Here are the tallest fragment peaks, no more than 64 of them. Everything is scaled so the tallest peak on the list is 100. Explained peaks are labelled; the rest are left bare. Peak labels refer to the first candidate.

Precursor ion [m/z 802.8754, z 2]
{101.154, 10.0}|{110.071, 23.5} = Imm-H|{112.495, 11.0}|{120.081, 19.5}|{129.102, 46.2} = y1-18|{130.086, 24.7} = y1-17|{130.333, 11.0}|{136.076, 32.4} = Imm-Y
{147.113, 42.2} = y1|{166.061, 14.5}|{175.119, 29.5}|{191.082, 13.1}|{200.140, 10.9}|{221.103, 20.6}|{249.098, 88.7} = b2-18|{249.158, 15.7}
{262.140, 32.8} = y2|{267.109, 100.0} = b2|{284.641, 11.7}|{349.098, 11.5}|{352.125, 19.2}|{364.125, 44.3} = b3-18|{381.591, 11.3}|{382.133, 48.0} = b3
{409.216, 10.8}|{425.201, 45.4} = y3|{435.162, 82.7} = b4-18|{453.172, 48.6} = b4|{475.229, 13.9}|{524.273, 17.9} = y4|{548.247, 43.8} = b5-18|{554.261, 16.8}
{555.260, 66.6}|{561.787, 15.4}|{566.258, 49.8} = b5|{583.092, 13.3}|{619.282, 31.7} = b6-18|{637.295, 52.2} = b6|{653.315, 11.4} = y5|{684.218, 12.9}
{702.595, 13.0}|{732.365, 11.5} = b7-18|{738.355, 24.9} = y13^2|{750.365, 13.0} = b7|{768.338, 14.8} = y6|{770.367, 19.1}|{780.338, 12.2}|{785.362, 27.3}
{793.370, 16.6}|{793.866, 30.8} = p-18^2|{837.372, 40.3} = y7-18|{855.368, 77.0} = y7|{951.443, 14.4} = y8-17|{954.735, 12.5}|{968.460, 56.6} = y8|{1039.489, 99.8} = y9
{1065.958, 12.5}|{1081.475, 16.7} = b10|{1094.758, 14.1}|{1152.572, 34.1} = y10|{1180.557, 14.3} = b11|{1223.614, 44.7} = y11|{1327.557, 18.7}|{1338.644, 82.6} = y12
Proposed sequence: EHDALAISDEVYDK, probability 99%
Modifications: none | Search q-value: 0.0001 | From protein: Aminotransferase class I/classII large domain-containing protein (AXG93_3253s1180, A0A176WRZ8) | Position in protein: 281-294 | Species: Marchantia polymorpha | Order not fixed by the main ion series: none

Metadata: The sample under study is from Marchantia polymorpha. Recorded for this sample: run type: fraction series; material: thallus with rhizoids; pooled conditions: Tak-1, Tak-2, Mpfer-1, Mpmri-1; extract: strong cation exchange fractionation; fraction: SCX fraction 6. The peptides result from digestion with trypsin. Peptides were fragmented with HCD and the spectra were recorded on Q Exactive Plus.